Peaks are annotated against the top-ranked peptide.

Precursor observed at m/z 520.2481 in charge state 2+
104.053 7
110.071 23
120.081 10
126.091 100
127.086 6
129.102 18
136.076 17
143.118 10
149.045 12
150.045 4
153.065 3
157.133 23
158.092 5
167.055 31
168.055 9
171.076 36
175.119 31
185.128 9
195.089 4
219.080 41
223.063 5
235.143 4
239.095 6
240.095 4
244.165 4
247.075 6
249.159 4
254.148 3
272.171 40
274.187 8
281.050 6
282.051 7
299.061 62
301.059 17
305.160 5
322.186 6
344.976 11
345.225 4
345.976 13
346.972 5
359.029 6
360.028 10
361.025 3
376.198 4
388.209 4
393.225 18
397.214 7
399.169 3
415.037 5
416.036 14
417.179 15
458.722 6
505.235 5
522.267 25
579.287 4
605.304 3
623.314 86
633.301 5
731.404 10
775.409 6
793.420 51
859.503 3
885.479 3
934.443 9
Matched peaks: {"175.119": "y1", "322.186": "y2", "393.225": "y3", "522.267": "y4", "623.314": "y5", "793.420": "y6", "397.214": "y6++", "247.075": "b2", "417.179": "b3", "158.092": "y1-NH3", "305.160": "y2-NH3", "376.198": "y3-NH3", "505.235": "y4-NH3", "605.304": "y5-H2O", "775.409": "y6-H2O", "388.209": "y6-H2O++", "399.169": "b3-H2O", "219.080": "a2", "104.053": "Imm-M", "120.081": "Imm-F", "126.091": "Imm-K(ac)-NH3", "143.118": "Imm-K(ac)"}
Top hit: DMK(ac)TEAFR, 0.99
Mods: acetylation on K3
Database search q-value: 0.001
Species: Streptomyces coelicolor

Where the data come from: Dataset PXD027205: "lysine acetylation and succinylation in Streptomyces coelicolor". Sampled organism(s): Streptomyces coelicolor. Recorded for this sample: strain: M145; material: mycelium cells; medium: TSB with 50 mM glucose; time: log phase, 2 days. Proteins were digested with trypsin. Note that the data were acquired on Q Exactive HF-X with HCD fragmentation.